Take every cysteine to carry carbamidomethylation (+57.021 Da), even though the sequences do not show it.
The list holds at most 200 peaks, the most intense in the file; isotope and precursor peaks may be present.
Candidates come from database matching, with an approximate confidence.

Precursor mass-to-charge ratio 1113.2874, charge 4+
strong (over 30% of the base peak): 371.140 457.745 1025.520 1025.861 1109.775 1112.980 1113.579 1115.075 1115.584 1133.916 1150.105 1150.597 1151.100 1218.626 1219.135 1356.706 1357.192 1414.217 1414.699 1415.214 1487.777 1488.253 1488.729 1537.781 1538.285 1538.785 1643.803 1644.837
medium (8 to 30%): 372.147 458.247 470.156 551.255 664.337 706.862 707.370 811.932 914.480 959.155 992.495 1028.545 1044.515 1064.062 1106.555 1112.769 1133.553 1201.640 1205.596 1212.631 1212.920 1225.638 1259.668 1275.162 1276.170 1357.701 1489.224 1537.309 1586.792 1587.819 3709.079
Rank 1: EMQENDASMQNVVFDYLHATAFQGTPLAQAVEGPSENVRR
Confidence in the match: strong, 90%
PTMs: none; Molecular formula: C190H293N55O65S2; Precursor mass error: +10.1 ppm; Source protein: Cytochrome b-c1 complex subunit 1, mitochondrial (Uqcrc1, Q9CZ13); Taxon: Mus musculus; Precursor neutral mass: 4449.120 Da
Ion assignments:
m/z 914.480: y8
m/z 457.745: y8++
m/z 706.862: y13++
m/z 811.932: y15++
m/z 1028.545: y19++
m/z 1064.062: y20++
m/z 1150.105: y22++
m/z 1218.626: y23++
m/z 1275.162: y24++
m/z 1356.706: y25++
m/z 1414.217: y26++
m/z 1487.777: y27++
m/z 1537.309: y28++
m/z 1586.792: y29++
m/z 1643.803: y30++
m/z 1025.520: y9-H2O
m/z 371.140: b3-H2O
m/z 372.147: b3-H2O iso1
m/z 458.247: y8++ iso1
m/z 707.370: y13++ iso1
m/z 1150.597: y22++ iso1
m/z 1151.100: y22++ iso2
m/z 1219.135: y23++ iso1

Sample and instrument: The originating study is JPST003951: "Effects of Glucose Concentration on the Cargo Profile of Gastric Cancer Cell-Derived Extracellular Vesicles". Source species: Mus musculus. Recorded for this sample: strain: GAN-KP gastric cancer cells; material: extracellular vesicles from conditioned medium. The digest was prepared with trypsin. Tandem mass spectra were obtained on Q Exactive.